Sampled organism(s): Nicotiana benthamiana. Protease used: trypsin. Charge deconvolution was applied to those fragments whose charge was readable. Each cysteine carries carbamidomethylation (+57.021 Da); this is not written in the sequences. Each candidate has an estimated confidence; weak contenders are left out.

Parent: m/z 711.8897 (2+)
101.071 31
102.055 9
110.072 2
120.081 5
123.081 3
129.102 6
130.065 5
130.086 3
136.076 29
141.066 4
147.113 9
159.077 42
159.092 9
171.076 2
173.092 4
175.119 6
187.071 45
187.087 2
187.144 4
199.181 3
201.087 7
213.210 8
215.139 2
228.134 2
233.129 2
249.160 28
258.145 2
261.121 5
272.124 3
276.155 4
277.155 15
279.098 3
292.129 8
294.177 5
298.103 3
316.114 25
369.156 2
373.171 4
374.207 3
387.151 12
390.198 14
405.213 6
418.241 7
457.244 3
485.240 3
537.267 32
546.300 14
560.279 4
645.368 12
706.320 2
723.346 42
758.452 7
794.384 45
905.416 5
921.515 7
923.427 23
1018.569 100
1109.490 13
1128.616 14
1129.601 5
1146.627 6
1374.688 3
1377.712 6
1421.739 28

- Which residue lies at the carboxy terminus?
  Arginine (R).

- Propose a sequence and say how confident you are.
  LYQPYLVQGSVR
Assignment confidence: almost certain, 99%

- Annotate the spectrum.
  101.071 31 imm. Q
102.055 9 ?
110.072 2 ?
120.081 5 ?
123.081 3 ?
129.102 6 ?
130.065 5 ?
130.086 3 ?
136.076 29 imm. Y
141.066 4 ?
147.113 9 ?
159.077 42 ?
159.092 9 ?
171.076 2 ?
173.092 4 ?
175.119 6 y1
187.071 45 ?
187.087 2 ?
187.144 4 ?
199.181 3 ?
201.087 7 ?
213.210 8 ?
215.139 2 ?
228.134 2 ?
233.129 2 ?
249.160 28 a2
258.145 2 ?
261.121 5 ?
272.124 3 ?
276.155 4 ?
277.155 15 b2
279.098 3 ?
292.129 8 ?
294.177 5 ?
298.103 3 ?
316.114 25 ?
369.156 2 ?
373.171 4 ?
374.207 3 int. PYL
387.151 12 ?
390.198 14 ?
405.213 6 b3
418.241 7 y4
457.244 3 ?
485.240 3 b4-NH3
537.267 32 ?
546.300 14 y5
560.279 4 ?
645.368 12 y6
706.320 2 ?
723.346 42 ?
758.452 7 y7
794.384 45 ?
905.416 5 ?
921.515 7 y8
923.427 23 ?
1018.569 100 y9
1109.490 13 ?
1128.616 14 y10-H2O
1129.601 5 y10-NH3
1146.627 6 y10
1374.688 3 ?
1377.712 6 ?
1421.739 28 ?

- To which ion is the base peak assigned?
  m/z 1018.569 represents y9, namely the last 9 residues (PYLVQGSVR), charge 1+.

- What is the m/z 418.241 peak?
  Ion y4 is the peak at m/z 418.241: the last 4 residues (GSVR), charge 1+.

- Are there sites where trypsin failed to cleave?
  The peptide contains none.

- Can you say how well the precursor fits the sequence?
  Theoretical m/z 711.8906; mass error -1.3 ppm.